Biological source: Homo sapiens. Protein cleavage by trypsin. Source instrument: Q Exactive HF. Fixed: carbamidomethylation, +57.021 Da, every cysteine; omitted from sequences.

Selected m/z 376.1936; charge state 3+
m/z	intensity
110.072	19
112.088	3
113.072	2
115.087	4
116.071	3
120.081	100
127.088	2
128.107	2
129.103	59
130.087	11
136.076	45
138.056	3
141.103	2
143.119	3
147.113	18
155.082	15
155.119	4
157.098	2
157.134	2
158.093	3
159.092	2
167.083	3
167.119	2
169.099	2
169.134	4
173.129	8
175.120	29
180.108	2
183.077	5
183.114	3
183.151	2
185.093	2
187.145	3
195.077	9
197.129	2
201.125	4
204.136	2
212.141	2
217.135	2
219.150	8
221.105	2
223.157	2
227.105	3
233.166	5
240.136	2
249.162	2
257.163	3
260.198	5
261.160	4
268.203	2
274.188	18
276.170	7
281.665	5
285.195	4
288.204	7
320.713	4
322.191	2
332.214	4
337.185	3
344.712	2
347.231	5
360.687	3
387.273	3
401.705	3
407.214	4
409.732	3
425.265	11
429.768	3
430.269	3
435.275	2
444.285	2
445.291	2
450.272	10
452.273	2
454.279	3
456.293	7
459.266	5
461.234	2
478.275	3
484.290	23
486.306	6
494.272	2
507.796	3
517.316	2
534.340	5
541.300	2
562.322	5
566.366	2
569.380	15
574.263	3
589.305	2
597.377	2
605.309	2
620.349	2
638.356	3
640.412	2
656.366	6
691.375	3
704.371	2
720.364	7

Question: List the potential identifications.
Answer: FKMPEM[+15.9949]SIK
Reliability: 0.98
Other candidates: nothing close

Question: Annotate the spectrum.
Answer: 120.08 = imm F, 129.10 = y1-H2O+, 130.09 = y1-NH3+, 147.11 = y1+, 260.20 = y2+, 276.17 = b2+, 347.23 = y3+, 360.69 = y6++, 407.21 = b3+, 430.27 = y4-CH4SO+, 494.27 = y4+, 656.37 = y6-CH4SO+, 720.36 = y6+

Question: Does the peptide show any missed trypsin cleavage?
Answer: It contains 1, located after K2.

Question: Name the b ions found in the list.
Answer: b2 and b3.